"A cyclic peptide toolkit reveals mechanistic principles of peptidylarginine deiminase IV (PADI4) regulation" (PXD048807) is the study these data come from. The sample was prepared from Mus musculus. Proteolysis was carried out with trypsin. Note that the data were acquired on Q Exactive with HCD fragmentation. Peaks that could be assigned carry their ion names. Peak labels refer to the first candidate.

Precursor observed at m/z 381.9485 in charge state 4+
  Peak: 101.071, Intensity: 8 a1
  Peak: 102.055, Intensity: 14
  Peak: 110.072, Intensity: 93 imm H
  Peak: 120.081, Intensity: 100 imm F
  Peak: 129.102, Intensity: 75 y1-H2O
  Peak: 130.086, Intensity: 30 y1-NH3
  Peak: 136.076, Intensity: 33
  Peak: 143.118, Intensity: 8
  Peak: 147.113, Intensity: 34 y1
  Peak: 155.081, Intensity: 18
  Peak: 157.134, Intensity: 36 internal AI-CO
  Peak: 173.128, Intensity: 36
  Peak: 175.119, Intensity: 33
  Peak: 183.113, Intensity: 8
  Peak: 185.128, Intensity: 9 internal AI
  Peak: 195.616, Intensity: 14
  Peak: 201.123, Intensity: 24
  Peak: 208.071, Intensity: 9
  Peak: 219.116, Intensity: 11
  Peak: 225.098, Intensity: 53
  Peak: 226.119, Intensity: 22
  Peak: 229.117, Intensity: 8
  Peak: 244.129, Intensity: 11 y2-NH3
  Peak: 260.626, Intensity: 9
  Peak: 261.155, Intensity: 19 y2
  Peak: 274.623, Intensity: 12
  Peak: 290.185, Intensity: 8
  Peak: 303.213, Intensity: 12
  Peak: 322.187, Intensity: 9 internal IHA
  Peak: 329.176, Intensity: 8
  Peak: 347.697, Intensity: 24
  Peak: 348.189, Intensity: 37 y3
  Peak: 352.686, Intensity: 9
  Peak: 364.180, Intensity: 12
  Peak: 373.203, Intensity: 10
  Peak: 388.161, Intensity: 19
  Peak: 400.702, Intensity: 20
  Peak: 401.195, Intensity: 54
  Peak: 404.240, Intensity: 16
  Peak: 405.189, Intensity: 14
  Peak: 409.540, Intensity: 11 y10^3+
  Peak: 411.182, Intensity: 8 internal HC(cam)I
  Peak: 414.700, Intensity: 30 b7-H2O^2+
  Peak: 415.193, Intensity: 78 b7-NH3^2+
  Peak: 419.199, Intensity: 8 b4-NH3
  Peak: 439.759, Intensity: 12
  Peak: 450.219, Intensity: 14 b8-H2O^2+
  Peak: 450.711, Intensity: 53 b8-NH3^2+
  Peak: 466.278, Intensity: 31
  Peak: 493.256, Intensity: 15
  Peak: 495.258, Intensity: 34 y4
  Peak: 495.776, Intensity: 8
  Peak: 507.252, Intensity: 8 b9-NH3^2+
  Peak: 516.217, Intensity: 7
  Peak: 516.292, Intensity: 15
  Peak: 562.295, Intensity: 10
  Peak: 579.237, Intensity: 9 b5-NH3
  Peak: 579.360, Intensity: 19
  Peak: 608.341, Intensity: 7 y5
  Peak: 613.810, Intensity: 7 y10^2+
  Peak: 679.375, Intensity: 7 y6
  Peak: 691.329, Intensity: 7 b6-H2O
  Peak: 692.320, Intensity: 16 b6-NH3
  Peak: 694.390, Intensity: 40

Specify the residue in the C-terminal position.
It is lysine (K).

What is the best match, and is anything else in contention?
QAVHC(cam)IHAIFSNK
Probability correct: 99%

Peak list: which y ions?
y1, y2, y3, y4, y5, y6 and y10.

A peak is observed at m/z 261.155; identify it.
mz=261.155; ion=y2; description=the last 2 residues (NK), charge 1+

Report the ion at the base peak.
Peak m/z 120.081 -> imm F: the immonium ion of phenylalanine.

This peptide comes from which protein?
Sister chromatid cohesion protein PDS5 homolog A (Pds5a, Q6A026), residues 737 to 749.